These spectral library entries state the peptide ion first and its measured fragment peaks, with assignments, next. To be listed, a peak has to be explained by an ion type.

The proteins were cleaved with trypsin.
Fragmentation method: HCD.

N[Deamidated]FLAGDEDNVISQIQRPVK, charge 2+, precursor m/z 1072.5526
235.107 <1000> <a2>; 242.149 <146> <int(LAG)>; 244.092 <155> <int(AGD)>; 263.102 <658> <b2>; 329.183 <79> <int(ISQ)>; 343.233 <135> <y3>; 357.177 <66> <int(LAGD)>; 376.183 <120> <b3>;
499.341 <60> <y4>; 627.395 <72> <y5>; 740.473 <68> <y6>; 938.550 <60> <y8-NH3>; 955.569 <240> <y8>; 1068.651 <213> <y9>; 1281.764 <113> <y11>; 1525.840 <78> <y13>;
1697.880 <108> <y15>; 1768.928 <78> <y16>
Probability: 0.95